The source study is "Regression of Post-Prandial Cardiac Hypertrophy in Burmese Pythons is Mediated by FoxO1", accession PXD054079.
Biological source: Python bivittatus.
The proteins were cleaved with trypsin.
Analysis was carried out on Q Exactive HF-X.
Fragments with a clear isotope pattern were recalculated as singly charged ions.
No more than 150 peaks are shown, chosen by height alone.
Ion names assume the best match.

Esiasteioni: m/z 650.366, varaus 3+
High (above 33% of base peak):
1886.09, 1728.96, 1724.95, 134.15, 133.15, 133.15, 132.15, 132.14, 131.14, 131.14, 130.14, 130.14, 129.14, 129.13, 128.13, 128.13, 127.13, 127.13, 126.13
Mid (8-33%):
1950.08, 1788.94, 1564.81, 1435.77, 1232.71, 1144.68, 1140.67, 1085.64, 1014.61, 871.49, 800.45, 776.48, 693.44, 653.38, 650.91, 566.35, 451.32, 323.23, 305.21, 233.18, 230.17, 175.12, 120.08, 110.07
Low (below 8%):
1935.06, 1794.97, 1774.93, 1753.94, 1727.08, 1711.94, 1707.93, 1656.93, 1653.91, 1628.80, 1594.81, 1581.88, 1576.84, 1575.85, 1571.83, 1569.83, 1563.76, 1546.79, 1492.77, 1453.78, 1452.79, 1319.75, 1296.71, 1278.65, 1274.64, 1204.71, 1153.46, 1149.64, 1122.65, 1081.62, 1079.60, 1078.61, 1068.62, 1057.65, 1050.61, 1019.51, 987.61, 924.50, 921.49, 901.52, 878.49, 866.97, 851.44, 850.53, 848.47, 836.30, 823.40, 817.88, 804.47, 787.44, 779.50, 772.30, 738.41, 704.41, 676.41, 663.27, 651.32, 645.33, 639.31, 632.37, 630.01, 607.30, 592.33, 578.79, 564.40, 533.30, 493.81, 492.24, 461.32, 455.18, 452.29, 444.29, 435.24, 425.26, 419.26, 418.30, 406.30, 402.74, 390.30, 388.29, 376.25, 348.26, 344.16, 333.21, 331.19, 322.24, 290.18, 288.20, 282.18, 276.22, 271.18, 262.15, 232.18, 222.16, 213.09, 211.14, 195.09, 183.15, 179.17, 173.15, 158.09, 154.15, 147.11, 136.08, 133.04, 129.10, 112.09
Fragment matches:
451.32	y1
566.35	y2
653.38	y3
800.45	y4
871.49	y5
1081.62	y7
461.32	b1
1078.61	b6
1149.64	b7
1296.71	b8
271.18	b2-NH3²⁺
704.41	b3-NH3
804.47	b4-CH4SO
851.44	b4-NH3
901.52	b5-CH4SO
1014.61	b6-CH4SO
1085.64	b7-CH4SO
1232.71	b8-CH4SO
1319.75	b9-CH4SO
693.44	a3
1050.61	a6
282.18	int(PLA)
112.09	imm R-NH3
120.08	imm F
136.08	imm Y
305.21	cleaved tag
126.13	reporter ion
127.13	reporter ion
127.13	reporter ion
128.13	reporter ion
128.13	reporter ion
129.13	reporter ion
129.14	reporter ion
130.14	reporter ion
130.14	reporter ion
131.14	reporter ion
131.14	reporter ion
132.14	reporter ion
132.15	reporter ion
133.15	reporter ion
133.15	reporter ion
134.15	reporter ion
1079.60	b6 iso1
Top hit: (tmtpro)-RPYM(ox)PLAFSDK(tmtpro) - 99%
PTMs: a TMTpro tag on the N-terminus, oxidation on M4 and a TMTpro tag on K11
Elemental formula: C77[13C]14H143N17[15N]4O23S
Calculated monoisotopic mass: 1948.0737 Da
Intensity explained: 68%
Cleavages seen: 7 of 10
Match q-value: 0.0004
Species: Python bivittatus
Observed mass: 1948.076 Da